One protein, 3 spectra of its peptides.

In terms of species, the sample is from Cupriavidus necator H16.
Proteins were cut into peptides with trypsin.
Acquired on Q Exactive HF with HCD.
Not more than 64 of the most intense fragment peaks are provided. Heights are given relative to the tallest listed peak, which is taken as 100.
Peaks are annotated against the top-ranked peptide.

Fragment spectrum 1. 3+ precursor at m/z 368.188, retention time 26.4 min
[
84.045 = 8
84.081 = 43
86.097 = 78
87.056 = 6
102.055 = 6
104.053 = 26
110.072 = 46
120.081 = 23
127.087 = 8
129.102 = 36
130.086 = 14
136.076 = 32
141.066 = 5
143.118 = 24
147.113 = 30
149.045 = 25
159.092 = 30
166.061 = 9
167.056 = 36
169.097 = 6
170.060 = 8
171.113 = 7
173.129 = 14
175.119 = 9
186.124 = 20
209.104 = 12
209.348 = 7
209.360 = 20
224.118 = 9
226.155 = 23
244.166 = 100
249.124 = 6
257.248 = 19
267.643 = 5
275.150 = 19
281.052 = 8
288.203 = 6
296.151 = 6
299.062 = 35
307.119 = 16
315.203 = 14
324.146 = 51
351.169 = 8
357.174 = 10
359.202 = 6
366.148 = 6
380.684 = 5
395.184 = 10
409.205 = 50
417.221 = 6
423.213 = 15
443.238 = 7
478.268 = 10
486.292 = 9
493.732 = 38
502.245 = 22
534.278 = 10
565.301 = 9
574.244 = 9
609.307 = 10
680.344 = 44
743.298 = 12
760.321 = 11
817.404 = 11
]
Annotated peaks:
m/z 244.166: y2
m/z 324.146: int WH
m/z 409.205: y7++
m/z 110.072: H immonium
m/z 680.344: y6
m/z 84.081: K-NH3 immonium
m/z 493.732: y8-NH3++
m/z 129.102: y1-H2O
m/z 136.076: Y immonium
m/z 159.092: W immonium
m/z 147.113: y1
m/z 104.053: M immonium
m/z 226.155: y2-H2O
m/z 502.245: y8++
m/z 423.213: b3
m/z 130.086: y1-NH3
m/z 315.203: y3
m/z 209.104: int HA
m/z 817.404: y7
m/z 478.268: y4
m/z 609.307: y5
m/z 395.184: int WHA
m/z 366.148: int AMY
m/z 169.097: int AP
m/z 296.151: int WH-CO
Ranked matches:
1. VWHAMYAPK (99%)

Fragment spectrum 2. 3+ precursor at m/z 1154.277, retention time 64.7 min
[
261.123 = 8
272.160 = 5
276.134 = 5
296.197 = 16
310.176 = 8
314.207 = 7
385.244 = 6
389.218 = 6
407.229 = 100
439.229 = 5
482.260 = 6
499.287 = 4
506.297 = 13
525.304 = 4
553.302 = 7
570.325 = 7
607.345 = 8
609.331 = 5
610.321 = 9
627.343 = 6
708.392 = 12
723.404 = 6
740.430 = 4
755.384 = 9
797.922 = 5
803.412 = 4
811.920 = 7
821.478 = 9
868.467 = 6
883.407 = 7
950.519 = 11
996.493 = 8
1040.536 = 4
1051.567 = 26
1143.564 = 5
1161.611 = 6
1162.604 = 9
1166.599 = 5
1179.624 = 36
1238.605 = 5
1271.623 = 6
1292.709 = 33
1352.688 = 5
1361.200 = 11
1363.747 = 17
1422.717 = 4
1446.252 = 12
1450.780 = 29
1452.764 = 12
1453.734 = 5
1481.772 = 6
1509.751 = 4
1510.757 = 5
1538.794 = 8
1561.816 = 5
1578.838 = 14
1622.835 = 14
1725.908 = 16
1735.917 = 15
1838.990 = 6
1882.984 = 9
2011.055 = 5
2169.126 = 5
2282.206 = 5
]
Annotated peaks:
m/z 407.229: y3
m/z 1450.780: y13
m/z 1051.567: y9
m/z 1363.747: y12
m/z 1725.908: y15
m/z 296.197: b3-H2O
m/z 1735.917: b18
m/z 1578.838: y14
m/z 1622.835: b17
m/z 506.297: y4
m/z 708.392: y6
m/z 1446.252: y27++
m/z 950.519: y8
m/z 1361.200: y25++
m/z 821.478: y7
m/z 755.384: b16++
m/z 610.321: b7-NH3
m/z 1882.984: b19
m/z 607.345: y5
m/z 310.176: y2
m/z 1538.794: y29++
m/z 261.123: int PY
m/z 570.325: b6
m/z 553.302: b6-NH3
m/z 811.920: b17++
m/z 314.207: b3
m/z 1481.772: y28++
m/z 389.218: y3-H2O
m/z 1838.990: y16
m/z 723.404: b8-NH3
m/z 1161.611: b13-H2O
m/z 385.244: b4
m/z 868.467: b18++
m/z 627.343: b7
m/z 482.260: b5-NH3
m/z 1561.816: y14-NH3
m/z 1352.688: y25-NH3++
m/z 2169.126: b22
m/z 272.160: int SLA
m/z 1510.757: b16 isotope
m/z 2282.206: b23
m/z 276.134: int FQ
m/z 2011.055: b20
m/z 609.331: b7-H2O
m/z 803.412: b17-NH3++
m/z 1509.751: b16
m/z 499.287: b5
m/z 740.430: b8
m/z 1040.536: b21-H2O++
Ranked matches:
1. LSLANAGIGSASHLC[+57.0215]GLLFQSAIQTELTTVPYK (99%)

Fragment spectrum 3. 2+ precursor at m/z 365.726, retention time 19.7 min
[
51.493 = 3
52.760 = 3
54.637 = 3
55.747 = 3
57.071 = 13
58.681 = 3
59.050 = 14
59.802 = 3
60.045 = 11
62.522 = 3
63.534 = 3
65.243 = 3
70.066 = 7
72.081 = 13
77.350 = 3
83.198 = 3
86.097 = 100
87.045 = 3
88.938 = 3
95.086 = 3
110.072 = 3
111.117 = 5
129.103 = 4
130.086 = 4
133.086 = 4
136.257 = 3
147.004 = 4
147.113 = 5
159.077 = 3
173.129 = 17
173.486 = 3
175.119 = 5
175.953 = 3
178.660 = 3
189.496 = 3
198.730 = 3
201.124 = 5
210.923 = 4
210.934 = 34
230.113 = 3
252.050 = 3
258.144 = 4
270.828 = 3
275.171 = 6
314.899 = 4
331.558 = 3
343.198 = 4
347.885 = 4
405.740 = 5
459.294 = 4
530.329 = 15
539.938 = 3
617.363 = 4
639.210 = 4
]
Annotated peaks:
m/z 86.097: L/I immonium
m/z 173.129: a2
m/z 530.329: y5
m/z 60.045: S immonium
m/z 275.171: y2
m/z 147.113: y1
m/z 201.124: b2
m/z 617.363: y6
m/z 129.103: y1-H2O
m/z 258.144: y2-NH3
m/z 459.294: y4
m/z 343.198: b4
m/z 130.086: y1-NH3
m/z 159.077: int SA
m/z 230.113: int SAA
Ranked matches:
1. LSAALQK (99%)

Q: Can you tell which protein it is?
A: Probable extra-cytoplasmic solute receptor (H16_A0198, Q0KF71).

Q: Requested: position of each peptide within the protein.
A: LSLANAGIGSASHLCGLLFQSAIQTELTTVPYK (155-187), VWHAMYAPK (252-260), LSAALQK (270-276).

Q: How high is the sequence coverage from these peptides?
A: 49/328 residues (15%).